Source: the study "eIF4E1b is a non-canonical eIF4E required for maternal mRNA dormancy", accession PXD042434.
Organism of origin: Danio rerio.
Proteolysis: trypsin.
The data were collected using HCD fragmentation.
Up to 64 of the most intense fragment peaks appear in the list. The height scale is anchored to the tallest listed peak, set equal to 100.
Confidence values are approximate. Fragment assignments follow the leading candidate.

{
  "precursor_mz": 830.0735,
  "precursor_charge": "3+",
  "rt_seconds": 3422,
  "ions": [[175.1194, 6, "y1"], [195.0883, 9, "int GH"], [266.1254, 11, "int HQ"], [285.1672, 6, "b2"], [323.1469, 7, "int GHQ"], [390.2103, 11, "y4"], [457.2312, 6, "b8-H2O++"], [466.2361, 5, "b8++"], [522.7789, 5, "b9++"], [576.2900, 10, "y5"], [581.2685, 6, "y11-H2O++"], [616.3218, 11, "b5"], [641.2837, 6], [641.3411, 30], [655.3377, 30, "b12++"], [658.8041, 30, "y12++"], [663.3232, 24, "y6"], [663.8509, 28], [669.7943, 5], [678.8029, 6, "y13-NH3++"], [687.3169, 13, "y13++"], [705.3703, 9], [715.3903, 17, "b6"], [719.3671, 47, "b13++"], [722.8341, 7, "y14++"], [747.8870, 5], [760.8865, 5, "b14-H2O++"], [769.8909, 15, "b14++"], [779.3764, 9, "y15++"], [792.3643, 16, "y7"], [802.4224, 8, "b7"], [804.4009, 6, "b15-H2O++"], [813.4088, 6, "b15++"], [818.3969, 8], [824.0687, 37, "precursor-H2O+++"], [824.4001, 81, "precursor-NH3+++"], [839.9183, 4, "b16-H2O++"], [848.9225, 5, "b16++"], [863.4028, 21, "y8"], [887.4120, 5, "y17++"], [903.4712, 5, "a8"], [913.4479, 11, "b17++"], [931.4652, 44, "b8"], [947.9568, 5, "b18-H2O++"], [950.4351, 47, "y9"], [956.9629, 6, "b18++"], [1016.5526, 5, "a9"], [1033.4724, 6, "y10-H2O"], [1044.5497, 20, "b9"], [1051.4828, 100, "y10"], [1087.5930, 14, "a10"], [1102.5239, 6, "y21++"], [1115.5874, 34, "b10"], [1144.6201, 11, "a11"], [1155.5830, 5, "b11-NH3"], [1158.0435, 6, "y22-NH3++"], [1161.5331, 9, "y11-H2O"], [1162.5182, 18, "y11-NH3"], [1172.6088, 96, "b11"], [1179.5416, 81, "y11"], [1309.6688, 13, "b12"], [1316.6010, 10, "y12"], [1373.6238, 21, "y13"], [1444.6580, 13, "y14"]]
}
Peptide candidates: {"RQPYAVSELAGHQTSAESWGTGR": "firm"}
Mods: none
Precursor error: +3.8 ppm
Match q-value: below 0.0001
From protein: Ribosomal protein L4 (rpl4, Q7ZW95)